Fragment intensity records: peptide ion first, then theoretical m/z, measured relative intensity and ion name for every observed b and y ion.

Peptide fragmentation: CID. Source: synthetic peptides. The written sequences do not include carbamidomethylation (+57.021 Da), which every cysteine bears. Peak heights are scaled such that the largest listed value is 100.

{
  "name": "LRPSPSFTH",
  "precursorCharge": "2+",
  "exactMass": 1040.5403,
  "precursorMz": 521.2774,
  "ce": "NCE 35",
  "ms2": [[156.077, 22, "y1"], [257.124, 16, "y2"], [270.192, 21, "b2"], [338.158, 2, "y6++"], [386.685, 2, "y7++"], [393.219, 2, "b7++"], [404.193, 4, "y3"], [443.743, 18, "b8++"], [454.277, 10, "b4"], [464.735, 11, "y8++"], [491.225, 16, "y4"], [551.330, 1, "b5"], [588.278, 11, "y5"], [638.362, 8, "b6"], [772.362, 50, "y7"], [785.430, 43, "b7"], [886.478, 100, "b8"]]
}

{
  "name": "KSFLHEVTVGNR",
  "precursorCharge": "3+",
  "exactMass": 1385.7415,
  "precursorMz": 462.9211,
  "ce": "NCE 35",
  "ms2": [[173.595, 8, "y3++"], [175.119, 2, "y1"], [223.130, 1, "y4++"], [273.653, 4, "y5++"], [289.162, 2, "y2"], [307.176, 8, "b5++"], [323.188, 1, "y6++"], [346.183, 36, "y3"], [363.203, 27, "b3"], [371.698, 27, "b6++"], [387.709, 2, "y7++"], [421.232, 37, "b7++"], [445.252, 30, "y4"], [456.238, 20, "y8++"], [471.756, 6, "b8++"], [476.287, 3, "b4"], [512.780, 11, "y9++"], [521.290, 10, "b9++"], [546.299, 69, "y5"], [549.801, 2, "b10++"], [586.315, 7, "y10++"], [606.822, 1, "b11++"], [613.346, 10, "b5"], [629.831, 100, "y11++"], [645.368, 25, "y6"], [742.388, 5, "b6"], [774.410, 10, "y7"], [841.457, 2, "b7"], [911.469, 1, "y8"]]
}

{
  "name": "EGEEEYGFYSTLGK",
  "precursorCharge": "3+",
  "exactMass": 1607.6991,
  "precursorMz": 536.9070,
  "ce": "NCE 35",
  "ms2": [[317.218, 60, "y3"], [334.684, 40, "y6++"], [408.219, 40, "y7++"], [436.729, 20, "y8++"], [445.157, 20, "b4"], [505.298, 80, "y5"], [518.261, 60, "y9++"], [574.199, 40, "b5"], [668.361, 100, "y6"], [737.262, 40, "b6"], [794.284, 100, "b7"], [941.352, 80, "b8"]]
}

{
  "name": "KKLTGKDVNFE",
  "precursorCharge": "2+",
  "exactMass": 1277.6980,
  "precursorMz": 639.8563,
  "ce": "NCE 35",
  "ms2": [[257.197, 9, "b2"], [295.129, 24, "y2"], [328.726, 3, "b6++"], [370.281, 10, "b3"], [409.172, 5, "y3"], [435.774, 3, "b8++"], [455.219, 1, "y8++"], [471.329, 11, "b4"], [492.795, 17, "b9++"], [508.240, 13, "y4"], [511.761, 2, "y9++"], [528.350, 5, "b5"], [566.330, 100, "b10++"], [575.809, 83, "y10++"], [623.267, 19, "y5"], [656.445, 15, "b6"], [751.362, 4, "y6"], [771.472, 23, "b7"], [808.384, 22, "y7"], [870.541, 29, "b8"], [909.431, 43, "y8"], [984.584, 28, "b9"], [1022.515, 75, "y9"], [1131.652, 3, "b10"], [1150.610, 23, "y10"]]
}